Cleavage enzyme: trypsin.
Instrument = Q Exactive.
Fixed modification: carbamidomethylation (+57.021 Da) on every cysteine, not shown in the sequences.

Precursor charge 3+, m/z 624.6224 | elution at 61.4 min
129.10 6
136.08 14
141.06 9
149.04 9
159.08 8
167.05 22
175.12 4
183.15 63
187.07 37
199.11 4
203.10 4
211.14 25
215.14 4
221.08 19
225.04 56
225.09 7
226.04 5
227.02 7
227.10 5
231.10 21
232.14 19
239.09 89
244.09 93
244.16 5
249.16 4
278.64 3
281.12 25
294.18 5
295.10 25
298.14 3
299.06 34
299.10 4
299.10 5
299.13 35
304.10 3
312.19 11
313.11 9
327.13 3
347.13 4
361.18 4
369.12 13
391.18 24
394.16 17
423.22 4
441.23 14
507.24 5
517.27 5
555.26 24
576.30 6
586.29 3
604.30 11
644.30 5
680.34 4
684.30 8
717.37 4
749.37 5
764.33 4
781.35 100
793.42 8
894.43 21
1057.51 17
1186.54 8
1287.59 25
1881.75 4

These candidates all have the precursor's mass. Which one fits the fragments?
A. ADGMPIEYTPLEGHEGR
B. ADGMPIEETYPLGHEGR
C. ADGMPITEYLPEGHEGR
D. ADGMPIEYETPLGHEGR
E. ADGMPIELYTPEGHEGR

ADGMPITEYLPEGHEGR, listed as C.

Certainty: secure, 99%
Interpreted peaks: 175.12 [y1 +R]; 232.14 [y2 +G]; 361.18 [y3 +E]; 555.26 [y5 +GH]; 684.30 [y6 +E]; 781.35 [y7 +P]; 391.18 [y7++]; 894.43 [y8 +L]; 1057.51 [y9 +Y]; 1186.54 [y10 +E]; 1287.59 [y11 +T]; 644.30 [y11++]; 749.37 [y13++ +PI]; 187.07 [b2 +AD]; 244.09 [b3 +G]; 764.33 [y7-NH3]; 159.08 [a2]; 294.18 [internal PIT-H2O]; 304.10 [internal DGM]; 312.19 [internal PIT]; 394.16 [internal TEY]; 441.23 [internal PITE]; 507.24 [internal ITEY]; 604.30 [internal PITEY]; 136.08 [Imm-Y]